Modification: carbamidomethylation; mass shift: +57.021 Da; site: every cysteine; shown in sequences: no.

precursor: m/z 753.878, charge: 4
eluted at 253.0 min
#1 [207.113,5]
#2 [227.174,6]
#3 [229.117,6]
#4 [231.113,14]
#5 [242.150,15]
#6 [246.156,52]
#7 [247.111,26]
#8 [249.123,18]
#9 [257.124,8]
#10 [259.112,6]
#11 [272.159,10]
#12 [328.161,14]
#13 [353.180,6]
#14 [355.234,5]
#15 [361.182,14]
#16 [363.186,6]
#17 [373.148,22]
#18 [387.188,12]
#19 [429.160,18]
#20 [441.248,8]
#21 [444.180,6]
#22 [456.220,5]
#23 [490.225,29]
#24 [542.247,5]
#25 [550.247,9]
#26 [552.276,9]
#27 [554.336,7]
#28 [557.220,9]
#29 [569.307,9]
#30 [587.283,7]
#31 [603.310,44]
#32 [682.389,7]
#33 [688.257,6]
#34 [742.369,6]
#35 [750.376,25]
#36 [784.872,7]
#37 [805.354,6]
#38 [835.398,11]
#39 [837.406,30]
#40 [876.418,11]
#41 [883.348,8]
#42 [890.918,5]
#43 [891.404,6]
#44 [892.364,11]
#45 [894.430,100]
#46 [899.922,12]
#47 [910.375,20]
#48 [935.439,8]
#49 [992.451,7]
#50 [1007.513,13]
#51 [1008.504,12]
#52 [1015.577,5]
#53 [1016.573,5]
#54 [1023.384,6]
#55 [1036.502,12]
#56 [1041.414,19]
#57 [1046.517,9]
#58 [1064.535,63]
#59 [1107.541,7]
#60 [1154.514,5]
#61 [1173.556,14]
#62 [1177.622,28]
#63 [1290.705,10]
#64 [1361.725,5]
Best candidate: SAIDYSDSAMLQAQQLLLGLGSFLEDAR
Chance of being right: 99%
Mods: none; Formula: C131H210N34O45S; Backbone bonds with an ion: 17 of 27; From protein: Probable cysteine--tRNA ligase, mitochondrial (CARS2, Q9HA77); Location: 351-378; Neutral mass: 3011.483 Da
Fragment annotation: 227.174 internal LL, 229.117 internal ID, 242.150 internal LQ, 246.156 y2, 257.124 internal QQ, 272.159 b3, 328.161 internal QAQ, 355.234 internal QLL, 361.182 y3, 387.188 b4, 441.248 internal LQAQ, 456.220 internal QAQQ, 490.225 y4, 550.247 b5, 603.310 y5, 750.376 y6, 837.406 y7, 876.418 y8-18, 892.364 b9-18, 894.430 y8, 910.375 b9, 1007.513 y9, 1041.414 b10, 1046.517 y10-18, 1064.535 y10, 1154.514 b11, 1177.622 y11, 1290.705 y12

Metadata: The analysed material came from Homo sapiens. Proteins were proteolysed with trypsin. Fragmentation technique: HCD.